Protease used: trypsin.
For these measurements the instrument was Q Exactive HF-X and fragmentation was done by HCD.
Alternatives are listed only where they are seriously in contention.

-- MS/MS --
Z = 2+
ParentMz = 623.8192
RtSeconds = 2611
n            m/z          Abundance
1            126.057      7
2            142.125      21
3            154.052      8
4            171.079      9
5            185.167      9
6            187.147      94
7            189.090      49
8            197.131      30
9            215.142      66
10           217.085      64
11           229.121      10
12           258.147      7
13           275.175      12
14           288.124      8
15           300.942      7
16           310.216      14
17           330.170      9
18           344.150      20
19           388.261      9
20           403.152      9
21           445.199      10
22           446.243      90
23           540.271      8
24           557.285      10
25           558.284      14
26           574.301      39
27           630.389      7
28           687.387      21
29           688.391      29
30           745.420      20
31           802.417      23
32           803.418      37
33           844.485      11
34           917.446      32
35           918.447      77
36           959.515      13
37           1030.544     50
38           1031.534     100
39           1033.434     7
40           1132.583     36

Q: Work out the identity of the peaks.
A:
189.090 a2
217.085 b2
258.147 y2-NH3
275.175 y2
288.124 b3
344.150 int. VDE
388.261 y3
403.152 b4
630.389 y5
745.420 y6
844.485 y7
959.515 y8
1030.544 y9

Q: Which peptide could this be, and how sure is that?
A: SEADVDELIQK [99%]

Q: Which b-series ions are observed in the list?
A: b2, b3 and b4.

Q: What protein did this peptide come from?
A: VOC family protein (CKN69_10730, A0A2R8A185, Carnobacterium divergens), residues 83 to 93.

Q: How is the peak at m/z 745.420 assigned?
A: At m/z 745.420 the ion is y6, which denotes the last 6 residues (DELIQK), charge 1+.

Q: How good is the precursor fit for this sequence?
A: The calculated m/z comes out at 623.8117, for an error of +12.0 ppm.